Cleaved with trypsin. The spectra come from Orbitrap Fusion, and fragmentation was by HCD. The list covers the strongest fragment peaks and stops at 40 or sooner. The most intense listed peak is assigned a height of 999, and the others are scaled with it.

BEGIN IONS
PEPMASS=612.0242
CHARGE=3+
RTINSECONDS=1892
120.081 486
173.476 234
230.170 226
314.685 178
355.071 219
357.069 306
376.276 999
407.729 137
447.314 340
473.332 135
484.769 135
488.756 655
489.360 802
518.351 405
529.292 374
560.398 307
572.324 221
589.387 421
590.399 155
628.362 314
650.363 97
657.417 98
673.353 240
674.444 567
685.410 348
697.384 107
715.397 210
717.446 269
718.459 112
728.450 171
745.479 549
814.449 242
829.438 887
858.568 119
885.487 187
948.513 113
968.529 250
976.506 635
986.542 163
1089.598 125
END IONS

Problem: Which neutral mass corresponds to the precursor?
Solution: Evaluating 3 × (m/z − 1.00728) gives 1833.051 Da.

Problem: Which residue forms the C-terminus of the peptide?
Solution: K, lysine.

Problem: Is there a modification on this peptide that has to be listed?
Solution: Yes, it is modified: a TMT 6/10/11-plex tag on the N-terminus and a TMT 6/10/11-plex tag on K13.

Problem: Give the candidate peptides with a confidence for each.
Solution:
1. (tmt)-GNQVSNFLANAIK(tmt) - 0.99

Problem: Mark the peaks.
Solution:
| m/z | ion |
|---|---|
| 120.081 | immonium F |
| 230.170 | intact tag |
| 376.276 | y_1 |
| 489.360 | y_2 |
| 529.292 | b_3 |
| 560.398 | y_3 |
| 628.362 | b_4 |
| 657.417 | y_4-NH3 |
| 674.444 | y_4 |
| 697.384 | b_5-H2O |
| 715.397 | b_5 |
| 728.450 | y_5-NH3 |
| 745.479 | y_5 |
| 829.438 | b_6 |
| 858.568 | y_6 |
| 948.513 | a_7 |
| 976.506 | b_7 |
| 1089.598 | b_8 |

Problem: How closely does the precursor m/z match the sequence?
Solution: Theoretical m/z = 612.0244, thus error = -0.4 ppm.

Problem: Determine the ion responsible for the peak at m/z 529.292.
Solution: The peak at m/z 529.292 is b_3: the first 3 residues (GNQ), charge 1+.

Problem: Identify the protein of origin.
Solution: Uncharacterized protein (CHLRE_03g146167v5, A8J2X8), residues 110 to 122.

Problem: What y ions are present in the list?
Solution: y1, y2, y3, y4, y5 and y6.